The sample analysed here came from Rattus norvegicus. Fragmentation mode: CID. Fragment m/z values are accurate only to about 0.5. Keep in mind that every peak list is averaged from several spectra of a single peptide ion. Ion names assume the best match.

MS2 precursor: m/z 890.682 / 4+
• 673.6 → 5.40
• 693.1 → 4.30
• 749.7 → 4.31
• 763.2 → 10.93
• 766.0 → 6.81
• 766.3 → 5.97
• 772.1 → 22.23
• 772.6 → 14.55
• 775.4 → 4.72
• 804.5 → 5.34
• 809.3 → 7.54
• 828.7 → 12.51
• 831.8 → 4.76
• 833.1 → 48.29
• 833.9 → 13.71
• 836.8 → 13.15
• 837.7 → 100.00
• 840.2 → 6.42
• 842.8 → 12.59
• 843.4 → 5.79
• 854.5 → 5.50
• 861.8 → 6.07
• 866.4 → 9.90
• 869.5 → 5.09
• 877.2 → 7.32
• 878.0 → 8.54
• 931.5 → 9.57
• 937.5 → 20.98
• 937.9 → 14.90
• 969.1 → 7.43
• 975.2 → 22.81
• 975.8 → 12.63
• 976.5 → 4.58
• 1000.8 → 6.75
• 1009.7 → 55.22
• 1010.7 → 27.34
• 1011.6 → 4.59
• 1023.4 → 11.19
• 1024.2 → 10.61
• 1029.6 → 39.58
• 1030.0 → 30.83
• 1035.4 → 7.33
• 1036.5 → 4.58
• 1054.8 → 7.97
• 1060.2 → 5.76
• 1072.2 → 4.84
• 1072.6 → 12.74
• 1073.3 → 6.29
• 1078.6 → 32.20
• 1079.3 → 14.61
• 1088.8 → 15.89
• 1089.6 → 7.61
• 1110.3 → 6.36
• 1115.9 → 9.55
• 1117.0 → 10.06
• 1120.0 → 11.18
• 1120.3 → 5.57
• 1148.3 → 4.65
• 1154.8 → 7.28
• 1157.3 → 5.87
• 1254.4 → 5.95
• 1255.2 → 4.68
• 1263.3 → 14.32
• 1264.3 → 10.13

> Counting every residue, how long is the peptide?
A total of 30 residues.

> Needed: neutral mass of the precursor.
Neutral mass: 3558.699 Da; formula: (m/z − 1.00728) × 4.

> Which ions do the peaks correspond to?
976.5 is y(8), 1009.7 is y(17)^2+, 1060.2 is y(18)^2+ +T, 1088.8 is y(19)^2+ +G, 1157.3 is y(20)^2+ +H, 1263.3 is y(22)^2+ +PD, 937.5 is y(24)^3+ +HF, 975.2 is y(25)^3+ +L, 1029.6 is y(26)^3+ +Y, 1078.6 is y(27)^3+ +F, 1035.4 is b(8), 772.1 is b(13)^2+ or y(20)^3+, 1036.5 is b(8) isotope

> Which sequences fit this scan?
{"VDLFYLHFPDHGTPIEETLQAC[Carbamidomethyl]HQLHQEGK": 0.99}

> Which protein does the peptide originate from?
Aldo-keto reductase family 7 member A3 (Akr7a3, P38918), residues 103 to 132.

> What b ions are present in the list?
b8.